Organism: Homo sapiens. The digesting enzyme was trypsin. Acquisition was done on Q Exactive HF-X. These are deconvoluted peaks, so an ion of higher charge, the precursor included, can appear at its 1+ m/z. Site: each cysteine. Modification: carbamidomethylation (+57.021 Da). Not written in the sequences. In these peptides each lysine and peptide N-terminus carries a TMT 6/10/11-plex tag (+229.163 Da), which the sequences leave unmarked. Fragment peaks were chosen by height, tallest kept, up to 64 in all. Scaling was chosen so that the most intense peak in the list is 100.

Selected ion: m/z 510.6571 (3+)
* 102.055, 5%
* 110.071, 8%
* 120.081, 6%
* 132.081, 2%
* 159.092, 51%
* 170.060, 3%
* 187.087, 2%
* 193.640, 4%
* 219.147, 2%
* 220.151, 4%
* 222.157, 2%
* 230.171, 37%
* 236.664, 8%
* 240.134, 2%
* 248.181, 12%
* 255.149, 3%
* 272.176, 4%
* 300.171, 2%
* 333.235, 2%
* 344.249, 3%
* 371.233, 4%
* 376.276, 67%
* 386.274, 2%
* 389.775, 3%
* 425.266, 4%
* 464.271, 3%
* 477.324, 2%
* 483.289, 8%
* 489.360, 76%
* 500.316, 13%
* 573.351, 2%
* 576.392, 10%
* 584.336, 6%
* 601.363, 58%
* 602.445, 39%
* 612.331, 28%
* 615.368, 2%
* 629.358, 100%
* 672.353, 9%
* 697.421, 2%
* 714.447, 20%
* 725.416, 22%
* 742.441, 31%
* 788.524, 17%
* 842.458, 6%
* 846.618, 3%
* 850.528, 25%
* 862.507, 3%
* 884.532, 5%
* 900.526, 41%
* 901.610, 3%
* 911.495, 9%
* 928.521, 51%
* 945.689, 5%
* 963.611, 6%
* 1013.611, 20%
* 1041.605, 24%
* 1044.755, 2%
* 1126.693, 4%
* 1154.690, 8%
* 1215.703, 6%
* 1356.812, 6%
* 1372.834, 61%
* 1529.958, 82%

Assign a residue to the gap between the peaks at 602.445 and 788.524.
The residue mass of tryptophan (W) is 186.079, which matches the gap of 186.079.

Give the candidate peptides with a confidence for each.
- RNEIWLLK (confidence 99%)

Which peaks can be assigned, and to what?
{"immonium E": 102.055, "immonium W": 159.092, "b(1) 2+": 193.640, "tag ion": 230.171, "int IW-CO": 272.176, "int IW": 300.171, "y(1)": 376.276, "b(1)": 386.274, "b(2)-NH3": 483.289, "y(2)": 489.360, "b(2)": 500.316, "a(3)": 601.363, "y(3)": 602.445, "b(3)-NH3": 612.331, "b(3)": 629.358, "a(4)": 714.447, "b(4)-NH3": 725.416, "b(4)": 742.441, "y(4)": 788.524, "a(5)": 900.526, "y(5)": 901.610, "b(5)-NH3": 911.495, "b(5)": 928.521, "a(6)": 1013.611, "b(6)": 1041.605, "y(7)-H2O": 1126.693, "b(7)": 1154.690, "prec": 1529.958}

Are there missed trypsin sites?
n = 1; after R1.

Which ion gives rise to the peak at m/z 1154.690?
Assignment for m/z 1154.690: b(7), i.e. the first 7 residues (RNEIWLL), charge 1+.

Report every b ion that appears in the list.
b1, b2, b3, b4, b5, b6 and b7.